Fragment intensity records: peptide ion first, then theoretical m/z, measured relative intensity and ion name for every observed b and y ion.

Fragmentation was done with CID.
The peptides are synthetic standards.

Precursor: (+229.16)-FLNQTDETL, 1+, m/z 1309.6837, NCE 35
mz: 377.239, int: 3 (b1)
mz: 490.323, int: 10 (b2)
mz: 604.366, int: 14 (b3)
mz: 732.424, int: 21 (b4)
mz: 833.472, int: 14 (b5)
mz: 933.452, int: 1 (y8)
mz: 948.499, int: 100 (b6)
mz: 1077.541, int: 63 (b7)
mz: 1178.589, int: 53 (b8)

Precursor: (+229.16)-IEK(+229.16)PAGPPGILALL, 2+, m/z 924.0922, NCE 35
mz: 472.297, int: 2 (b2)
mz: 576.363, int: 1 (b7(2+))
mz: 653.400, int: 12 (b9(2+))
mz: 696.465, int: 4 (y7)
mz: 709.942, int: 28 (b10(2+))
mz: 752.969, int: 4 (y13(2+))
mz: 766.484, int: 47 (b11(2+))
mz: 793.518, int: 8 (y8)
mz: 802.003, int: 100 (b12(2+))
mz: 829.555, int: 8 (b3)
mz: 850.540, int: 2 (y9)
mz: 858.545, int: 58 (b13(2+))
mz: 997.645, int: 4 (b5)
mz: 1018.630, int: 3 (y11)
mz: 1054.666, int: 8 (b6)
mz: 1375.887, int: 1 (y12)
mz: 1418.877, int: 1 (b10)

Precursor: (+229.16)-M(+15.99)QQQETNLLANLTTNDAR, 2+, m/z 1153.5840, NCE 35
mz: 361.183, int: 6 (y3)
mz: 377.206, int: 6 (b1)
mz: 475.226, int: 10 (y4)
mz: 505.264, int: 6 (b2)
mz: 576.274, int: 23 (y5)
mz: 601.330, int: 3 (y11(2+))
mz: 633.323, int: 10 (b3)
mz: 677.321, int: 42 (y6)
mz: 761.381, int: 13 (b4)
mz: 773.397, int: 6 (y14(2+))
mz: 790.405, int: 35 (y7)
mz: 837.426, int: 3 (y15(2+))
mz: 890.424, int: 26 (b5)
mz: 904.448, int: 65 (y8)
mz: 965.485, int: 3 (y17(2+))
mz: 975.485, int: 100 (y9)
mz: 991.472, int: 13 (b6)
mz: 1088.569, int: 77 (y10)
mz: 1105.515, int: 29 (b7)
mz: 1201.654, int: 29 (y11)
mz: 1218.599, int: 35 (b8)
mz: 1315.696, int: 32 (y12)
mz: 1331.683, int: 48 (b9)
mz: 1402.720, int: 23 (b10)
mz: 1416.744, int: 58 (y13)
mz: 1516.763, int: 16 (b11)
mz: 1545.787, int: 32 (y14)
mz: 1629.847, int: 19 (b12)
mz: 1673.845, int: 23 (y15)
mz: 1730.894, int: 10 (b13)
mz: 1801.904, int: 10 (y16)
mz: 1929.962, int: 13 (y17)

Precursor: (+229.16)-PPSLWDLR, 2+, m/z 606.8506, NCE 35
mz: 175.119, int: 2 (y1)
mz: 288.203, int: 75 (y2)
mz: 624.392, int: 4 (b4)
mz: 810.471, int: 2 (b5)
mz: 886.478, int: 3 (y7)
mz: 925.498, int: 100 (b6)
mz: 1038.582, int: 2 (b7)